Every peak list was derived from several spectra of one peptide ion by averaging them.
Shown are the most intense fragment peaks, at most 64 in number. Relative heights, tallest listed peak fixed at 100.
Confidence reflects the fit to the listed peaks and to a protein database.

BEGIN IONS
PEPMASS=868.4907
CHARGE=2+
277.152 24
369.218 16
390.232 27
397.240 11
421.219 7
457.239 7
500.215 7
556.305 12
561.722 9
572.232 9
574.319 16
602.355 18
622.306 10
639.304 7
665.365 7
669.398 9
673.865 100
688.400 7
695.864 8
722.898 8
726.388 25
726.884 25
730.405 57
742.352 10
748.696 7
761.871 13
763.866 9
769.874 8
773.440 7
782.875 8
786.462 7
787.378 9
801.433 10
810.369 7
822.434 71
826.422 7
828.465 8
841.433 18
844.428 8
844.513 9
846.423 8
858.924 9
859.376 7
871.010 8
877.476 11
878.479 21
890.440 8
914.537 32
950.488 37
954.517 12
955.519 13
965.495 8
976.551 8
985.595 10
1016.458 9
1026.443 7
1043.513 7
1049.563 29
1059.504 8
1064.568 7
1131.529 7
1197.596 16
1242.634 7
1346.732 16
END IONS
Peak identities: 277.152 (b2), 369.218 (y3), 390.232 (b3), 397.240 (int. PSLV), 556.305 (b5-H2O), 574.319 (b5), 669.398 (b6-H2O), 673.865 (y13²⁺), 730.405 (y14²⁺), 786.462 (b7), 822.434 (y8), 950.488 (y9), 1049.563 (y10), 1346.732 (y13)
Putative peptide: YLLPSLVQPGLDAPPR - good
Modified residues: none
Monoisotopic mass: 1734.9669 Da
Matched intensity: 46%
Cleavages seen: 7 of 15
Order not shown by the fragments: Y1-L2, P4-S5, P9-A13, P14-R16

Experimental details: The sample was sourced from Zea mays. Fragmentation type: CID.